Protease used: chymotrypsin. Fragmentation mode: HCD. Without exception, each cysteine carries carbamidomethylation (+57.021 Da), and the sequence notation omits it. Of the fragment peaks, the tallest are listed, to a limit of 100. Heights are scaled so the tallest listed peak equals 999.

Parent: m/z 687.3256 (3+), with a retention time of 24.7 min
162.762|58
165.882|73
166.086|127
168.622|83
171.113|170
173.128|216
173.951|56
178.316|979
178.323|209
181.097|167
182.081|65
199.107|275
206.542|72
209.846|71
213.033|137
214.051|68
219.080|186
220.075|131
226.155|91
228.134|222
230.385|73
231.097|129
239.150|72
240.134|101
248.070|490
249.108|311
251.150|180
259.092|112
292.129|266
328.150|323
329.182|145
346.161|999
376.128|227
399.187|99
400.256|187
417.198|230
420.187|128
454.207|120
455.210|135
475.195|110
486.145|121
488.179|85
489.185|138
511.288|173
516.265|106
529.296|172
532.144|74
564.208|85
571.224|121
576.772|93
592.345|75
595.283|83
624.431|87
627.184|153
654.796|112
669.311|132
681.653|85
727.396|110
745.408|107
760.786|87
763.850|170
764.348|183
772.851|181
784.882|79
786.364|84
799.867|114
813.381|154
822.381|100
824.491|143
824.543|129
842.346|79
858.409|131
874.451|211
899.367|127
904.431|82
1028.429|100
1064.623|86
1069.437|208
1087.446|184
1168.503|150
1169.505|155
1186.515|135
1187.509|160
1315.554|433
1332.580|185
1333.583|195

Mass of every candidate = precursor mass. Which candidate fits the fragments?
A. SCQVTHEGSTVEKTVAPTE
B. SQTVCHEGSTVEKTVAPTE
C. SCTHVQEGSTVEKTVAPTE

Candidate A: SCQVTHEGSTVEKTVAPTE.

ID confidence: 99%
Labelled peaks:
171.113  int(VA)
181.097  int(PT-H2O)
199.107  int(PT)
220.075  a2
228.134  int(QV)
231.097  y2-H2O
248.070  b2
249.108  y2
328.150  y3-H2O
329.182  int(QVT)
346.161  y3
376.128  b3
399.187  y4-H2O
400.256  int(KTVA)
417.198  y4
475.195  b4
516.265  y5
681.653  prec-NH3+++
727.396  y7-H2O
745.408  y7
763.850  b14-H2O++
764.348  b14-NH3++
772.851  b14++
784.882  y15-NH3++
813.381  b15-H2O++
822.381  b15++
842.346  b7
874.451  y8
899.367  b8
1069.437  b10-H2O
1087.446  b10
1168.503  b11-H2O
1169.505  b11-H2O 13C
1186.515  b11
1187.509  b11 13C
1315.554  b12